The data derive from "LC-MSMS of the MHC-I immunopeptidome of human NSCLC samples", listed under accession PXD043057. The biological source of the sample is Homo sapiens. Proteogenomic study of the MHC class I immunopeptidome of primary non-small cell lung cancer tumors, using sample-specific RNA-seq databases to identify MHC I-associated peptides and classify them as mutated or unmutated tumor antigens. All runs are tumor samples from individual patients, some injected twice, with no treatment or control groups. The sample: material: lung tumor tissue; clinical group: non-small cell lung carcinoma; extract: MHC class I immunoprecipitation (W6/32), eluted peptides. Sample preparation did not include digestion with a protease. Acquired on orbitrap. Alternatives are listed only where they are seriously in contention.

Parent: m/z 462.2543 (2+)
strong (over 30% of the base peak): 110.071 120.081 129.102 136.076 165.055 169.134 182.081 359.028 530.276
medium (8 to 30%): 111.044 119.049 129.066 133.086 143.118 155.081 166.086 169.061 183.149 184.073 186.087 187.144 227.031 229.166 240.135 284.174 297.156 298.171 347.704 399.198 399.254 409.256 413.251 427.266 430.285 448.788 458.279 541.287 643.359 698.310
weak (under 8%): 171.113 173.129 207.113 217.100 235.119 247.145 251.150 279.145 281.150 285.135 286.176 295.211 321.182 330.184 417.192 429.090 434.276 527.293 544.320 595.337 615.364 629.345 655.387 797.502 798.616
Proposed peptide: GQKICIVY, confident
Modifications: none
Precursor mass error: -0.6 ppm
Intensity explained: 33%
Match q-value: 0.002
Protein: WD repeat-containing protein 35 (WDR35, Q9P2L0)
Protein positions: 127-134
Measured neutral mass: 922.494 Da
Order not fixed by the main ion series: G1-Q2, K3-I4
What each peak is:
- 136.076: imm Y
- 169.061: b2-NH3+
- 182.081: y1+
- 186.087: b2+
- 281.150: y2+
- 297.156: b3-NH3+
- 330.184: ICI internal
- 409.256: b4-H2O+
- 427.266: b4+
- 458.279: KICI internal
- 530.276: b5+
- 615.364: a6+
- 643.359: b6+